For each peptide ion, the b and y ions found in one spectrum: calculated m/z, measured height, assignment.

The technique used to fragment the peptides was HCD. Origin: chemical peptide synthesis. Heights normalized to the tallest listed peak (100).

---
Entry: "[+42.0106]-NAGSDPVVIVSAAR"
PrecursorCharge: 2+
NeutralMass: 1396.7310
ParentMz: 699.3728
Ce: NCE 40
mass_to_charge: [911.57, 715.45, 616.38, 228.10, 503.29, 175.12, 404.23, 285.12, 814.51, 1026.59, 1170.65, 1113.63, 317.19, 246.16, 487.18, 372.15, 584.23, 456.29, 683.30]
y: [100, 43, 40, 29, 28, 22, 20, 14, 13, 10, 7, 6, 5, 3, 3, 2, 2, 1, 1]
ion: ["y9", "y7", "y6", "b2", "y5", "y1", "y4", "b3", "y8", "y10", "y12", "y11", "y3", "y2", "b5", "b4", "b6", "y9^2", "b7"]

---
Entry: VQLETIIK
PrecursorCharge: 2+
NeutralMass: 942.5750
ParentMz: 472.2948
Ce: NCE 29
mass_to_charge: [716.46, 228.13, 603.37, 844.51, 474.33, 260.20, 147.11, 373.28, 341.22, 422.76]
y: [100, 40, 18, 18, 12, 11, 8, 4, 3, 3]
ion: ["y6", "b2", "y5", "y7", "y4", "y2", "y1", "y3", "b3", "y7^2"]

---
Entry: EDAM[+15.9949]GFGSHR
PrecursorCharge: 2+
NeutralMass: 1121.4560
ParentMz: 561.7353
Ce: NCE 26
mass_to_charge: [660.32, 439.70, 456.23, 175.12, 497.21, 807.36, 404.18, 603.30, 312.18, 316.11, 245.08, 399.21, 463.15, 878.39, 948.35, 667.24]
y: [100, 92, 55, 29, 29, 26, 20, 18, 14, 13, 12, 12, 9, 5, 5, 4]
ion: ["y6", "y8^2", "y4", "y1", "y9^2", "y7", "y7^2", "y5", "y2", "b3", "b2", "y3", "b4", "y8", "b9", "b6"]

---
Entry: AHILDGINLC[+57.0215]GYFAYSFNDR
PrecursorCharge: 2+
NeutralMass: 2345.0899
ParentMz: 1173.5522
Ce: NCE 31
mass_to_charge: [209.10, 322.19, 720.40, 1399.57, 175.12, 607.32, 1239.54, 550.30, 638.29, 947.53, 1626.70, 435.27, 872.39, 1019.46, 801.35, 1107.56, 834.45, 1512.66, 1796.81, 404.19, 1164.58, 551.26, 1182.52, 290.15, 1474.71]
y: [100, 86, 24, 24, 23, 23, 22, 21, 21, 16, 16, 14, 14, 14, 13, 11, 9, 9, 8, 7, 7, 4, 4, 2, 2]
ion: ["b2", "b3", "b7", "y11", "y1", "b6", "y10", "b5", "y5", "b9", "y13", "b4", "y7", "y8", "y6", "b10", "b8", "y12", "y15", "y3", "b11", "y4", "y9", "y2", "b13"]

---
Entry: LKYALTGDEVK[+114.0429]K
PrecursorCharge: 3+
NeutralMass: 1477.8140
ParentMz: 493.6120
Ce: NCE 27
mass_to_charge: [732.39, 789.41, 242.19, 890.46, 589.37, 389.25, 488.32, 476.29, 366.70, 617.36, 405.25, 619.32, 445.73, 345.71, 690.42, 502.27, 1003.54, 862.47, 431.74, 991.51, 395.21, 147.11, 747.44, 374.22, 496.26, 537.79, 1090.58, 1074.58, 244.66, 295.19]
y: [100, 100, 79, 66, 60, 47, 44, 41, 40, 35, 28, 27, 26, 23, 22, 21, 20, 19, 17, 15, 14, 12, 8, 7, 7, 7, 7, 6, 4, 4]
ion: ["y5", "y6", "b2", "y7", "b5", "y2", "y3", "b4", "y5^2", "y4", "b3", "y10^2", "y7^2", "b6^2", "b6", "y8^2", "y8", "b8", "b8^2", "b9", "y6^2", "y1", "b7", "b7^2", "b9^2", "y9^2", "b10", "y9", "y3^2", "b5^2"]

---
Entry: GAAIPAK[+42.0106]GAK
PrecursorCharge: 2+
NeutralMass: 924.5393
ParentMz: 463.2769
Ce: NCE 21
mass_to_charge: [613.37, 200.10, 313.19, 307.19, 726.45, 363.73, 797.49, 129.07, 399.25]
y: [100, 27, 19, 11, 5, 4, 4, 3, 1]
ion: ["y6", "b3", "b4", "y6^2", "y7", "y7^2", "y8", "b2", "y8^2"]

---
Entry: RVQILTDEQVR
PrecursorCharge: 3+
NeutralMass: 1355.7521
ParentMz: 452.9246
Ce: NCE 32
mass_to_charge: [497.32, 747.36, 384.24, 531.29, 646.32, 610.40, 402.25, 175.12, 356.23, 256.18, 274.19, 860.45, 192.62, 826.48, 711.45, 955.52, 374.19]
y: [100, 87, 78, 45, 41, 21, 18, 15, 10, 9, 8, 8, 6, 4, 2, 2, 1]
ion: ["b4", "y6", "b3", "y4", "y5", "b5", "y3", "y1", "b6^2", "b2", "y2", "y7", "b3^2", "b7", "b6", "b8", "y6^2"]

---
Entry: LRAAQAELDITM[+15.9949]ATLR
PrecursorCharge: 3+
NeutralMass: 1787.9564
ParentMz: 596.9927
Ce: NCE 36
mass_to_charge: [968.52, 740.40, 708.37, 611.36, 460.29, 540.33, 607.32, 936.48, 175.12, 821.45, 389.25, 412.27, 853.49, 354.69, 370.71, 288.20, 270.67, 306.18, 1049.57, 1081.60, 270.19, 341.23, 427.25]
y: [100, 96, 58, 46, 40, 30, 27, 25, 17, 15, 13, 11, 11, 9, 8, 7, 6, 6, 6, 6, 5, 1, 1]
ion: ["b9", "b7", "y6", "b6", "y4", "b5", "y5", "y8", "y1", "y7", "y3", "b4", "b8", "y6^2", "b7^2", "y2", "b5^2", "b6^2", "y9", "b10", "b2", "b3", "b8^2"]

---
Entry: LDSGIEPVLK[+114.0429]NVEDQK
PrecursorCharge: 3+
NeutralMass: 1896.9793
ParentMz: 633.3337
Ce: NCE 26
mass_to_charge: [642.35, 835.44, 229.12, 892.95, 1283.70, 706.87, 732.35, 615.30, 519.24, 791.93, 974.49, 390.20, 487.75, 544.29, 1087.57, 275.17, 618.31, 763.41, 811.42, 147.11, 316.15, 373.17, 924.50, 486.26, 1412.74, 812.41]
y: [100, 95, 65, 45, 29, 28, 28, 27, 25, 18, 17, 15, 15, 15, 14, 12, 12, 12, 11, 10, 9, 7, 6, 5, 5, 4]
ion: ["y10^2", "y14^2", "b2", "y15^2", "y10", "y11^2", "y6", "b6", "y4", "y13^2", "y7", "y3", "y7^2", "y8^2", "y8", "y2", "y5", "y12^2", "b8", "y1", "b3", "b4", "b9", "b5", "y11", "b14^2"]

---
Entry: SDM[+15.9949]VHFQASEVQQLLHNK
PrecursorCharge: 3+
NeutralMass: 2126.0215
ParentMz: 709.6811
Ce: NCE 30
mass_to_charge: [1148.47, 398.21, 880.50, 511.30, 261.16, 839.94, 752.44, 624.38, 932.39, 733.30, 147.11, 1247.54, 586.23, 979.57, 861.36, 574.74, 350.10, 1019.43, 466.70, 490.29, 624.27, 431.18, 771.41, 203.07, 697.87]
y: [100, 98, 77, 74, 71, 58, 57, 56, 56, 38, 37, 37, 35, 34, 30, 28, 27, 27, 14, 14, 13, 10, 10, 9, 9]
ion: ["b10", "y3", "y7", "y4", "y2", "y14^2", "y6", "y5", "b8", "b6", "y1", "b11", "b5", "y8", "b7", "b10^2", "b3", "b9", "b8^2", "y8^2", "b11^2", "b7^2", "y13^2", "b2", "y12^2"]

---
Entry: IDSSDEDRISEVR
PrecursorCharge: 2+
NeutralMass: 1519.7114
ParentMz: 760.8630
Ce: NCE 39
mass_to_charge: [274.19, 175.12, 646.81, 380.23, 502.26, 490.26, 229.12, 603.35, 1247.54, 437.74, 918.38, 403.23, 1118.50, 316.15, 704.32, 1031.46]
y: [100, 88, 72, 48, 36, 27, 26, 23, 21, 15, 8, 7, 6, 5, 5, 2]
ion: ["y2", "y1", "y11^2", "y6^2", "y8^2", "y4", "b2", "y5", "b11", "y7^2", "b8", "y3", "b10", "b3", "y12^2", "b9"]

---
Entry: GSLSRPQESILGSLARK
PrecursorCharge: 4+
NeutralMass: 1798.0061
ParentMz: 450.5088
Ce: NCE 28
mass_to_charge: [631.39, 514.63, 552.32, 744.47, 372.74, 574.37, 145.06, 316.20, 374.25, 487.34, 287.69, 472.80, 485.62, 649.88, 244.17, 429.28, 537.32, 771.44, 857.56, 147.11, 258.14, 433.59, 501.28, 303.21, 471.74, 942.46, 944.59]
y: [100, 87, 41, 39, 28, 17, 16, 15, 13, 11, 7, 6, 5, 5, 4, 3, 3, 3, 3, 2, 2, 2, 2, 1, 1, 1, 1]
ion: ["y6", "y14^3", "y15^3", "y7", "y7^2", "y5", "b2", "y6^2", "y3", "y4", "y5^2", "y9^2", "y13^3", "y12^2", "y4^2", "y8^2", "y10^2", "y14^2", "y8", "y1", "b3", "y12^3", "b5", "y2", "b9^2", "b9", "y9"]

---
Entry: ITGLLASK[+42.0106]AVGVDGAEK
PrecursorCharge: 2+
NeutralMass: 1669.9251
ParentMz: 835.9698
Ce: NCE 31
mass_to_charge: [1173.61, 675.33, 1102.57, 272.16, 845.44, 385.24, 774.40, 1286.70, 404.21, 519.24, 1015.54, 215.14, 618.31, 276.16, 498.33, 1456.80, 147.11, 569.37, 347.19, 826.50, 551.79, 897.54, 1399.78, 1557.85, 508.27]
y: [100, 90, 81, 73, 67, 58, 49, 47, 46, 38, 30, 21, 12, 9, 9, 9, 7, 7, 4, 4, 3, 3, 2, 2, 1]
ion: ["y12", "y7", "y11", "b3", "y9", "b4", "y8", "y13", "y4", "y5", "y10", "b2", "y6", "y2", "b5", "y15", "y1", "b6", "y3", "b8", "y11^2", "b9", "y14", "y16", "y10^2"]

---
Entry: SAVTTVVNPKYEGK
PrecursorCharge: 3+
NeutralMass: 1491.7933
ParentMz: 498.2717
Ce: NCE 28
mass_to_charge: [618.34, 567.81, 667.87, 159.08, 721.39, 835.43, 934.50, 517.29, 204.13, 258.14, 467.75, 1033.57, 703.39, 359.19, 418.22, 496.24, 1134.62, 147.11, 333.18, 361.20, 559.31, 624.34]
y: [100, 53, 44, 35, 23, 23, 22, 20, 14, 13, 11, 8, 5, 4, 4, 4, 4, 2, 2, 2, 2, 2]
ion: ["y11^2", "y10^2", "y12^2", "b2", "y6", "y7", "y8", "y9^2", "y2", "b3", "y8^2", "y9", "y13^2", "b4", "y7^2", "y4", "y10", "y1", "y3", "y6^2", "b6", "y5"]